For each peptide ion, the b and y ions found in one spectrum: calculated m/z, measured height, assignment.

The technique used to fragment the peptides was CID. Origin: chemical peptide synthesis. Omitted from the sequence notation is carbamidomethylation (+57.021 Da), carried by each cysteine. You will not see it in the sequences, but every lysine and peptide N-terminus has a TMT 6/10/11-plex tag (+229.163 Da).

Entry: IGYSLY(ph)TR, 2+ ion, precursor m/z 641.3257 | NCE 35
276.167   2 <y2>
343.254   19 <b1>
400.276   11 <b2>
519.196   4 <y3>
563.339   19 <b3>
632.280   100 <y4>
650.371   7 <b4>
719.312   20 <y5>
763.455   19 <b5>
882.376   10 <y6>
939.397   50 <y7>
1006.485   14 <b6>
1107.532   10 <b7>

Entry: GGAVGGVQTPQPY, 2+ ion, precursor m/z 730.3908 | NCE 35
279.134   46 <y2>
344.213   2 <b2>
407.193   2 <y3>
415.250   10 <b3>
504.245   56 <y4>
514.319   16 <b4>
571.340   6 <b5>
605.293   17 <y5>
628.362   50 <b6>
733.352   3 <y6>
832.420   5 <y7>
855.489   21 <b8>
889.441   4 <y8>
946.463   11 <y9>
956.536   100 <b9>
1045.531   5 <y10>
1181.648   72 <b11>

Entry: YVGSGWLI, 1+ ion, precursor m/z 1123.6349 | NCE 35
393.234   8 <b1>
492.302   16 <b2>
549.323   7 <b3>
636.355   11 <b4>
693.377   23 <b5>
731.409   4 <y7>
879.456   76 <b6>
992.540   100 <b7>

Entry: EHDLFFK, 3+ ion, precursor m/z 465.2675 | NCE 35
248.639   3 <b2²⁺>
262.176   3 <y2²⁺>
306.153   39 <b3²⁺>
335.710   9 <y3²⁺>
359.213   1 <b1>
362.695   100 <b4²⁺>
376.276   37 <y1>
392.252   2 <y4²⁺>
436.229   52 <b5²⁺>
449.765   4 <y5²⁺>
496.272   9 <b2>
509.763   7 <b6²⁺>
518.295   1 <y6²⁺>
523.344   78 <y2>
611.299   16 <b3>
670.413   43 <y3>
724.383   15 <b4>
783.497   3 <y4>
871.451   4 <b5>

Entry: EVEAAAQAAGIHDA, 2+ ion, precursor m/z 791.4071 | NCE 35
342.141   27 <y3>
359.213   3 <b1>
455.225   2 <y4>
458.281   6 <b2>
512.246   15 <y5>
562.770   2 <y12²⁺>
583.283   14 <y6>
587.324   13 <b3>
612.304   1 <y13²⁺>
654.321   12 <y7>
658.361   17 <b4>
689.370   59 <b12²⁺>
729.398   30 <b5>
746.883   100 <b13²⁺>
782.379   64 <y8>
800.435   16 <b6>
853.416   11 <y9>
924.453   4 <y10>
928.494   22 <b7>
995.490   6 <y11>
999.531   25 <b8>
1070.568   30 <b9>
1124.533   3 <y12>
1127.589   33 <b10>
1223.601   5 <y13>
1240.673   55 <b11>

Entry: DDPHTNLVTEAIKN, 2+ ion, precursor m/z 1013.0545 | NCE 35
345.197   17 <b1>
460.224   100 <b2>
490.319   7 <y2>
603.403   3 <y3>
666.390   2 <y10²⁺>
674.440   7 <y4>
676.338   3 <b10²⁺>
694.336   5 <b4>
711.857   3 <b11²⁺>
734.920   2 <y11²⁺>
783.446   10 <y12²⁺>
803.482   3 <y5>
904.530   20 <y6>
909.426   8 <b6>
947.028   66 <b13²⁺>
1003.599   17 <y7>
1022.510   3 <b7>
1116.683   7 <y8>
1121.579   17 <b8>
1222.627   2 <b9>
1230.725   7 <y9>
1331.773   10 <y10>
1351.669   7 <b10>
1422.706   5 <b11>
1535.790   5 <b12>
1565.885   66 <y12>
1680.912   7 <y13>

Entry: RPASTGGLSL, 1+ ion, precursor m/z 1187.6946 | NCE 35
386.271   36 <b1>
483.324   1 <b2>
547.309   7 <y6>
554.361   8 <b3>
634.341   1 <y7>
641.393   6 <b4>
705.378   3 <y8>
742.441   11 <b5>
799.462   11 <b6>
802.430   74 <y9>
856.484   8 <b7>
969.568   31 <b8>
1056.600   100 <b9>